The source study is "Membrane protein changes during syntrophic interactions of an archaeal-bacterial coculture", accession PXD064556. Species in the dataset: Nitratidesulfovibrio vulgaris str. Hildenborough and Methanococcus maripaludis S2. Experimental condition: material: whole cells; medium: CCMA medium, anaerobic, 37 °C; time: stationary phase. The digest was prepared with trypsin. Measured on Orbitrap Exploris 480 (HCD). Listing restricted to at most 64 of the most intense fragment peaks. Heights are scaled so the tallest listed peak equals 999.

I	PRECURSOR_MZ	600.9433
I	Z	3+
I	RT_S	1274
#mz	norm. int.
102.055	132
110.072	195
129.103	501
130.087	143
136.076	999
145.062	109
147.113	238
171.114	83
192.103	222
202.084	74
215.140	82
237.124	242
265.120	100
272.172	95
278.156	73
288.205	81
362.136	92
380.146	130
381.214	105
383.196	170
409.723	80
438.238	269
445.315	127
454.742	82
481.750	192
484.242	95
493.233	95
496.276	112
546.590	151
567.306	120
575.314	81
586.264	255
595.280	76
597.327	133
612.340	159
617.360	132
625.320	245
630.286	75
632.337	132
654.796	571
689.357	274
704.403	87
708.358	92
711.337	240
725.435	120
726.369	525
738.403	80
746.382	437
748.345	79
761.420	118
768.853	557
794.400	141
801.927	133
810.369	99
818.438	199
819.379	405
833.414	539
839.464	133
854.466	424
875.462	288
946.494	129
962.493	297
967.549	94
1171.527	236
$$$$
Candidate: YTDLHGEDRYSWMK
Confidence in the match: 99%
Mods: none
Elemental formula: C80H113N21O25S
Share of listed intensity explained: 43%
Bonds covered: 7 of 13
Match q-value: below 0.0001
Stretches of unproven order: G6-W12
Peak assignments: y1 = 147.113; y2 = 278.156; y9 = 1171.527; y9(2+) = 586.264; y10(2+) = 654.796; y11(2+) = 711.337; y12(2+) = 768.853; y13(2+) = 819.379; y13(3+) = 546.590; b2 = 265.120; b3 = 380.146; b4 = 493.233; b5 = 630.286; y1-H2O = 129.103; y1-NH3 = 130.087; y13-H2O(2+) = 810.369; b3-H2O = 362.136; a2 = 237.124; immonium E = 102.055; immonium H = 110.072; immonium Y = 136.076
Probable co-eluting peptide: KTPGVEIEISGGGSGNGIK/3 at m/z 600.66, with y6 = 575.314; b6 = 612.340; y7 = 632.337; y8 = 689.357; y9 = 746.382; y10 = 833.414; b8 = 854.466; y11 = 946.494; b9 = 967.549